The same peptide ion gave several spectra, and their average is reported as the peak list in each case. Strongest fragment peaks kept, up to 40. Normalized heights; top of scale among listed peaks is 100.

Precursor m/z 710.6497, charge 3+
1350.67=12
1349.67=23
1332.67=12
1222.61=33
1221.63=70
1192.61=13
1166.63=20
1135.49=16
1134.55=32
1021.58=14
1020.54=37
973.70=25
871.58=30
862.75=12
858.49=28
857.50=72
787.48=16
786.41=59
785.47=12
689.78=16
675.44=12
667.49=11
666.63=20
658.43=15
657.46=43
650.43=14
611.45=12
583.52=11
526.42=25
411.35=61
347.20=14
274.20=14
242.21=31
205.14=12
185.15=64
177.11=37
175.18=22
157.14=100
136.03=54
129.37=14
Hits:
1. ALGFGDGYQSNYAEMDHVR [0.99]
PTMs: none; Chemical formula: C92H132N26O31S; Calculated mass: 2128.9273 Da; Bond coverage: 15 of 18; Order not fixed by the main ion series: A1-L2, G5-D6, G7-Y8
Fragment assignments:
ion	m/z
imm(Y)	136.03
y1-H2O or a2	157.14
y1	175.18
b2	185.15
b3	242.21
y2	274.20
y3	411.35
y4	526.42
y10++	611.45
y5	657.46
y5 13C	658.43
y11++	675.44
y13++	785.47
y6	786.41
y6 13C	787.48
y7	857.50
y7 13C	858.49
y15++	871.58
y17++	973.70
y8	1020.54
y8 13C	1021.58
y9	1134.55
y9 13C	1135.49
y10	1221.63
y10 13C	1222.61
y11-NH3	1332.67
y11	1349.67
y11 13C	1350.67

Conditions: Origin (species): Zea mays. Fragmented using HCD. Fragment masses are of low resolution, good to about 0.5 m/z.